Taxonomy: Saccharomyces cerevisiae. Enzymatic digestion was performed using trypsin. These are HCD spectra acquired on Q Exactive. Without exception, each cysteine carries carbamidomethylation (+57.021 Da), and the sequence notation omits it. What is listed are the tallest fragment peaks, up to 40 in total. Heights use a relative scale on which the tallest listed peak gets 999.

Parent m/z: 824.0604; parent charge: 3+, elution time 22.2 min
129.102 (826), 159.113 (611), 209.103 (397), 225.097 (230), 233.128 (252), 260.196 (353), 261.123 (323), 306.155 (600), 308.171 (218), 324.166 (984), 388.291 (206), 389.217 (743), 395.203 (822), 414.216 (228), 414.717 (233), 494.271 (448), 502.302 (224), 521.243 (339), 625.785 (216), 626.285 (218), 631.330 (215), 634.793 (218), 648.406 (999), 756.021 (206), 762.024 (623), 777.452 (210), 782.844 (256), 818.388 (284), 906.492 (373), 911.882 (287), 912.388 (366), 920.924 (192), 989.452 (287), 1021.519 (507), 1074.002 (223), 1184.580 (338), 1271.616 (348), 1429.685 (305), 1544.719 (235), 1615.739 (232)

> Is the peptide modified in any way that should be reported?
No, none.

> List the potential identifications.
SVHAVHSHADGTSYDEEPYKIK - firm, 99%

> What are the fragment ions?
m/z 648.406: y5
m/z 324.166: b3
m/z 129.102: y1-H2O
m/z 395.203: b4
m/z 389.217: int PYK
m/z 762.024: y20³⁺
m/z 159.113: a2
m/z 306.155: b3-H2O
m/z 1021.519: y8
m/z 494.271: b5
m/z 209.103: int HA
m/z 906.492: y7
m/z 912.388: b17²⁺ isotope
m/z 260.196: y2
m/z 1271.616: y10
m/z 521.243: b10²⁺
m/z 1184.580: y9
m/z 261.123: int PY
m/z 1429.685: y12
m/z 911.882: b17²⁺
m/z 818.388: parent-NH3³⁺
m/z 782.844: b15²⁺
m/z 233.128: int PY-CO
m/z 1544.719: y13
m/z 1615.739: y14
m/z 225.097: int HS
m/z 502.302: int PYKI
m/z 1074.002: y19²⁺
m/z 308.171: int VHA
m/z 634.793: b13-H2O²⁺
m/z 631.330: b6
m/z 777.452: y6
m/z 388.291: y3